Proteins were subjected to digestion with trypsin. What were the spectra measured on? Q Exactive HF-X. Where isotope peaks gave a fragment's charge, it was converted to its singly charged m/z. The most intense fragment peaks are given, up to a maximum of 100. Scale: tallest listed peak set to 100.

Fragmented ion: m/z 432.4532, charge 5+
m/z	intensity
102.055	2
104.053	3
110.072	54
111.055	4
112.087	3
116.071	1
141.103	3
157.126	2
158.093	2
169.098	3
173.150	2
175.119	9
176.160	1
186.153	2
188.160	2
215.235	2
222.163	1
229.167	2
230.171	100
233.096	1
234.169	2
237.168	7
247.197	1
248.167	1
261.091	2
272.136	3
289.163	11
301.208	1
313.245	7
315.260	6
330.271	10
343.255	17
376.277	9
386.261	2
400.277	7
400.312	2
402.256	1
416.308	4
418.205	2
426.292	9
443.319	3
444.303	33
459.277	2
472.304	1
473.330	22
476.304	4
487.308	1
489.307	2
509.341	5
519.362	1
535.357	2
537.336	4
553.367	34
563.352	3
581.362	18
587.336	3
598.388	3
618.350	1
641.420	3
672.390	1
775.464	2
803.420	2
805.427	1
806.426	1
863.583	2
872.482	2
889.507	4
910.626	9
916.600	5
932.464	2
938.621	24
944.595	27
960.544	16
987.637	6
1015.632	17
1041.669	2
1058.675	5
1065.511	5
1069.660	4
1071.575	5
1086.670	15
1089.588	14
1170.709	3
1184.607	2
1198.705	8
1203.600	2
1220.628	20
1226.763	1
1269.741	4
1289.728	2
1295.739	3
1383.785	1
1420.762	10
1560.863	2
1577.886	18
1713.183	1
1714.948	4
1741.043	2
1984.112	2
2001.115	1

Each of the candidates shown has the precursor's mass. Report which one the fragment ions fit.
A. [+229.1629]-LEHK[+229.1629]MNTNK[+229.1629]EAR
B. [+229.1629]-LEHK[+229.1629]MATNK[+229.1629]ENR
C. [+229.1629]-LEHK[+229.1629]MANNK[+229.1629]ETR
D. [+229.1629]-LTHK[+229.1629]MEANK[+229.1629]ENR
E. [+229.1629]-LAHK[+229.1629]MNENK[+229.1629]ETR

It's D: [+229.1629]-LTHK[+229.1629]MEANK[+229.1629]ENR. Matched b and y fragment ions: 4 for A, 11 for B, 4 for C, 19 for D and 3 for E.

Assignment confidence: near certain, 99%
Annotation: 230.17 is tag ion, 110.07 is immonium H, 553.37 is a3, 444.30 is b2, 938.62 is b4, 1220.63 is y8, 1577.89 is y9, 581.36 is b3, 343.26 is b1, 960.54 is y6, 1089.59 is y7, 289.16 is y2, 175.12 is y1, 426.29 is b2-H2O, 910.63 is a4, 1198.71 is b6, 315.26 is a1, 1071.58 is y7-H2O, 889.51 is y5, 1714.95 is y10, 416.31 is a2, 1269.74 is b7, 1069.66 is b5, 272.14 is y2-NH3, 104.05 is immonium M, 1170.71 is a6, 563.35 is b3-H2O, 112.09 is immonium R-NH3, 158.09 is y1-NH3, 775.46 is y4, 418.21 is y3, 1560.86 is y9-NH3, 102.06 is immonium E, 872.48 is y5-NH3, 261.09 is ME internal, 1041.67 is a5, 1203.60 is y8-NH3, 1741.04 is b9, 489.31 is K[+229.1629]M internal, 672.39 is EANK[+229.1629] internal, 1383.79 is b8, 233.10 is ME-CO internal, 618.35 is K[+229.1629]ME internal, 487.31 is K[+229.1629]E internal